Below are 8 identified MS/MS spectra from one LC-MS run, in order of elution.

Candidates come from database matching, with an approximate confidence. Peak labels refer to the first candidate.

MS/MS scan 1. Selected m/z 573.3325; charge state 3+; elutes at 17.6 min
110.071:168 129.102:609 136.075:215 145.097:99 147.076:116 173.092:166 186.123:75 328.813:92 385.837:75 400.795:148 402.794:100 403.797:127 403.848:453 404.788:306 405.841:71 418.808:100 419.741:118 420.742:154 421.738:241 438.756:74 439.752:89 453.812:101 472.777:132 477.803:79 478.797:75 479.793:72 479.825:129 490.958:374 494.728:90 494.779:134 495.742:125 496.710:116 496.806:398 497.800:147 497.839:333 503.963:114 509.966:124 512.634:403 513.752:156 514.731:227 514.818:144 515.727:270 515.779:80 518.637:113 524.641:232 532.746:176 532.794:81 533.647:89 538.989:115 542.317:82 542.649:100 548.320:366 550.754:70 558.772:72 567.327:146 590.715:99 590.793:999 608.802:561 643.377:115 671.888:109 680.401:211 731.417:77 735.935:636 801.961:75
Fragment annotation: b14^2 at 735.935, a2 at 129.102, Imm-Y at 136.075, p-H2O^3 at 567.327, y2 at 147.076, b12^2 at 643.377, b13^2 at 671.888, b7 at 731.417
Match: VGRALYAQARAKGKTAG (highly likely, 90%)
Protein's organism: Homo sapiens
Order not shown by the fragments: V1-A7, Q8-K12, A16-G17

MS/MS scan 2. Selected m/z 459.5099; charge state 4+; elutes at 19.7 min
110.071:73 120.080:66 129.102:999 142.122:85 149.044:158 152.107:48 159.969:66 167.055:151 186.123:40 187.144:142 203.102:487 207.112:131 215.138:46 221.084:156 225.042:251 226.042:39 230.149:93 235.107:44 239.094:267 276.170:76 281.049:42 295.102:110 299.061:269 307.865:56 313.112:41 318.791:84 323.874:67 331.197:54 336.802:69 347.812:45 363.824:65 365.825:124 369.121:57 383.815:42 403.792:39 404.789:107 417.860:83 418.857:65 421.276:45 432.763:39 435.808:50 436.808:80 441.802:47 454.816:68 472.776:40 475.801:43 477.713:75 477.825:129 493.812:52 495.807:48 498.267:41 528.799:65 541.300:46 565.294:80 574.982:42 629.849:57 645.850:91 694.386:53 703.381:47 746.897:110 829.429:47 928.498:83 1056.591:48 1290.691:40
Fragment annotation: y2 at 203.102, a2 at 187.144, y14^2 at 746.897, y5 at 565.294, Imm-H at 110.071, Imm-F at 120.080, y12^2 at 629.849, y3 at 331.197, y13^2 at 703.381, b2 at 215.138, y14^3 at 498.267
Match: LTKSFSGKKGHVSFKPS (highly likely, 90%)
Protein's organism: Homo sapiens
Order not shown by the fragments: L1-T2, S6-V12, S13-F14, P16-S17

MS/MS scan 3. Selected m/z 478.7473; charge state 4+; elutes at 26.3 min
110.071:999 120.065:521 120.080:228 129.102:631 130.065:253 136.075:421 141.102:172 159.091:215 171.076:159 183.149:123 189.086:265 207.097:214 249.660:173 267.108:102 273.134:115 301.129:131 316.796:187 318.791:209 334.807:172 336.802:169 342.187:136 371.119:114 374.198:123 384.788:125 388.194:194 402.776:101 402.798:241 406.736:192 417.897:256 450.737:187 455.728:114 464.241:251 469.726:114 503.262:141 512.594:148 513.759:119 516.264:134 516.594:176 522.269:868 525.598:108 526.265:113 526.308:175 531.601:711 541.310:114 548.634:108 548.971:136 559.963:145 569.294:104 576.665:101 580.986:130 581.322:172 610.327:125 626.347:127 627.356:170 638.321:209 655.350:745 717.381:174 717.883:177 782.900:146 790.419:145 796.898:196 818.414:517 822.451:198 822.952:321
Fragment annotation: Imm-H at 110.071, b7 at 655.350, b15^3 at 531.601, y1 at 120.065, b8 at 818.414, Imm-Y at 136.075, y2-H2O at 189.086, y2 at 207.097, b7-NH3 at 638.321, b15^2 at 796.898, b6 at 526.308, a7 at 627.356, a8 at 790.419, b4 at 342.187, b10^2 at 513.759, b9-NH3^2 at 469.726, b16^3 at 569.294
Match: GGARLAEYHAKATEHLST (highly likely, 90%)
Protein's organism: Homo sapiens
Order not shown by the fragments: G1-R4, L5-A6, H9-A10, K11-H15

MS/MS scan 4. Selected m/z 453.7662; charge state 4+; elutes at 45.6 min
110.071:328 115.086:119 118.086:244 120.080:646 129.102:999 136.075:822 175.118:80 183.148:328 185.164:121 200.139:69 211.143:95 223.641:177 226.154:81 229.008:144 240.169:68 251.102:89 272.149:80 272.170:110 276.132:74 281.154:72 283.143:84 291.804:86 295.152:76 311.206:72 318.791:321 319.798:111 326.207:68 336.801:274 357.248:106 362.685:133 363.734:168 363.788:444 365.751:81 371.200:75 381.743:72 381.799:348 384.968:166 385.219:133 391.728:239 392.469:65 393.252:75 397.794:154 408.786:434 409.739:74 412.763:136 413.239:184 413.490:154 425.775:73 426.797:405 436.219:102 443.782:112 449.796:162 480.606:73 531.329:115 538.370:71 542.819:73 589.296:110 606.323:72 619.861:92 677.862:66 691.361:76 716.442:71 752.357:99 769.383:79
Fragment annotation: b2^2 at 129.102, Imm-Y at 136.075, Imm-F at 120.080, y1 at 118.086, b5-NH3 at 589.296, b6-NH3 at 752.357, b6 at 769.383, b5-NH3^2 at 295.152, b3-NH3 at 311.206, b5 at 606.323, b2-NH3 at 240.169, b11-NH3^2 at 677.862
Match: KKAYDYFQAKKIPIV (highly likely, 90%)
Order not shown by the fragments: A3-D5, F7-I14

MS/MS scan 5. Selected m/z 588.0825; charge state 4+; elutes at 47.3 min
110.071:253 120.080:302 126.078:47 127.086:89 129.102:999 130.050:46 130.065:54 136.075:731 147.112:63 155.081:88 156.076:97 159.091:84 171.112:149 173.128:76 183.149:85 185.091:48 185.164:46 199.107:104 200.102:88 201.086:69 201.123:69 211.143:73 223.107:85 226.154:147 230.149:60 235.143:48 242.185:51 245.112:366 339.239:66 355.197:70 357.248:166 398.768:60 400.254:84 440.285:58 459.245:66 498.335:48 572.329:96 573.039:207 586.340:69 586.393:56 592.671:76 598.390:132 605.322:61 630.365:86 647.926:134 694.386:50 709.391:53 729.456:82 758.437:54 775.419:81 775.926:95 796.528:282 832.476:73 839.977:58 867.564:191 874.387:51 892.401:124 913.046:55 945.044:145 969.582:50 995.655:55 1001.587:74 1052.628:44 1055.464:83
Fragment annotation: y1-H2O at 129.102, Imm-Y at 136.075, Imm-F at 120.080, y7 at 796.528, y8 at 867.564, y3 at 357.248, y12^2 at 647.926, y11^2 at 598.390, b8 at 892.401, internal SLKA at 400.254, b9 at 1055.464, y13^2 at 729.456, internal PKE at 355.197, y3-H2O at 339.239, y1 at 147.112, y7^2 at 398.768, internal PLTK at 440.285, y5 at 586.393, y9 at 995.655, y2-H2O at 242.185, b8-H2O at 874.387, y9^2 at 498.335
Match: FPKESDTSYVSLKAPLTKPLK (highly likely, 90%)
Protein's organism: Homo sapiens
Order not shown by the fragments: F1-S8, S11-L12, P15-L16, T17-K18, P19-L20

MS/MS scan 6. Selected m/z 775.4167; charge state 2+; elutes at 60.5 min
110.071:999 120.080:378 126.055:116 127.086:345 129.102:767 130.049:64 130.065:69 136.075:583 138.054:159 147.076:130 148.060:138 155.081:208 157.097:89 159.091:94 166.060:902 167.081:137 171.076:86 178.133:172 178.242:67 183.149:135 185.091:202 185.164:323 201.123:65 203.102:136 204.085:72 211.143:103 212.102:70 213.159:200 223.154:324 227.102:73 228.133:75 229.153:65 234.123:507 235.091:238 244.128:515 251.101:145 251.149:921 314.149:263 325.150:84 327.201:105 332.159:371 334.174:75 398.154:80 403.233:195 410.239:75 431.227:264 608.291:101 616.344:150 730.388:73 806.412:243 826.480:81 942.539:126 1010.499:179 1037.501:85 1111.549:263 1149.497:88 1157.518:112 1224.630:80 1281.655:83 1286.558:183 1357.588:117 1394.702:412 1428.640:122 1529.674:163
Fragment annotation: Imm-Y at 136.075, a2 at 185.164, y2 at 235.091, b2 at 213.159, y1 at 148.060, b8 at 942.539, b3 at 327.201, y5 at 608.291, y3 at 398.154, y1-H2O at 130.049
Match: VINPYKNLPIYSE (highly likely, 90%)
Order not shown by the fragments: V1-I2, P4-L8, P9-I10

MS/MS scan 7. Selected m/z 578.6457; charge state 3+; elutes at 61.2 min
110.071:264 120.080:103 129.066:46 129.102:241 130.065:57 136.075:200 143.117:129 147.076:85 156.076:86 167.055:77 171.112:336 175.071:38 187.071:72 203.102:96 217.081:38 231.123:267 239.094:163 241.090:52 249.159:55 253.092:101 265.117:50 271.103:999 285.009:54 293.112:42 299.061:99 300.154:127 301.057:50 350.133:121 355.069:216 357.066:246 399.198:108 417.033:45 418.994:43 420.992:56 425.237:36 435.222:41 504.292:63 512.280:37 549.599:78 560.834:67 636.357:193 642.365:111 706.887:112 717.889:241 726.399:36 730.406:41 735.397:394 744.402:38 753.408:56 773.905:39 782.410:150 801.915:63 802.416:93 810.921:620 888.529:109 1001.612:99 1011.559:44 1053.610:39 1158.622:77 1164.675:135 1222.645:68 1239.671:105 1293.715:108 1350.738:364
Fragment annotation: y2 at 271.103, y13^2 at 810.921, b2 at 171.112, Imm-H at 110.071, y11^2 at 717.889, Imm-Y at 136.075, y10^2 at 636.357, y12^2 at 782.410, a2 at 143.117, b3 at 300.154, internal GEY at 350.133, y3 at 399.198, Imm-F at 120.080, y2-H2O at 253.092, y13-H2O^2+i at 802.416, y9 at 1158.622, internal GE at 187.071, b10 at 1222.645, y13-H2O^2 at 801.915, internal EY-CO at 265.117, y8 at 1011.559, internal EY at 293.112, y4 at 512.280
Match: LGEYLFERLTLKHD (almost certain, 99%)
Protein's organism: Homo sapiens
Order not shown by the fragments: E7-T10, H13-D14

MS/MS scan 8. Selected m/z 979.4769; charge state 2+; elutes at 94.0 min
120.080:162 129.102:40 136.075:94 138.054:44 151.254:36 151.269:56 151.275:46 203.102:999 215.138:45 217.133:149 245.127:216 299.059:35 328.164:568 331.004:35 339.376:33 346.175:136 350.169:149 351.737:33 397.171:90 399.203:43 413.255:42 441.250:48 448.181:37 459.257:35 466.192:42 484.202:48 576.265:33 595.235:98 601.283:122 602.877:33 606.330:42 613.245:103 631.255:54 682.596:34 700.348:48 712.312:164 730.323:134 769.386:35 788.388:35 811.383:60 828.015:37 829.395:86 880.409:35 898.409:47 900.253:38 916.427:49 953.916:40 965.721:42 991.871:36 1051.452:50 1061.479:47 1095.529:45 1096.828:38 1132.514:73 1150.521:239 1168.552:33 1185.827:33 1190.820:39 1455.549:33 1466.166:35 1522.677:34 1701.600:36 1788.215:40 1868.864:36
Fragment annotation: y2 at 203.102, internal PFT-H2O at 328.164, b11 at 1150.521, internal PF at 245.127, b7-H2O at 712.312, Imm-F at 120.080, internal PF-CO at 217.133, y3 at 350.169, internal PFT at 346.175, b7 at 730.323, internal PTSSEV at 601.283, b6-H2O at 613.245, Imm-Y at 136.075, b4-H2O at 397.171, b8 at 829.395, b11-H2O at 1132.514, b8-H2O at 811.383, b6 at 631.255, b9 at 916.427, b5-H2O at 484.202, b10-H2O at 1061.479, b9-H2O at 898.409, internal TL at 215.138, internal PFTLF at 606.330, internal PFTL at 459.257
Match: EPTSSEVVSYAPFTLFPS (highly likely, 90%)
Protein's organism: Homo sapiens
Order not shown by the fragments: E1-E6, Y10-A11, P12-L15, P17-S18

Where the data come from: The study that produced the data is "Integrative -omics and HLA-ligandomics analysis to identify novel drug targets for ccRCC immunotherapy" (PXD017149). The biological source of the sample is Homo sapiens. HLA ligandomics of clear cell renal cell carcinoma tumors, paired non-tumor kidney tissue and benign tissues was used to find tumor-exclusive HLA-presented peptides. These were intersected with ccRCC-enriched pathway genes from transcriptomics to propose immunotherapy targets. The sample: material: tumor tissue; clinical group: clear cell renal cell carcinoma; extract: HLA class II peptides (Tü39 and L243 immunoprecipitation). Sample preparation did not include digestion with a protease. Tandem mass spectra were obtained on LTQ Orbitrap by means of HCD fragmentation.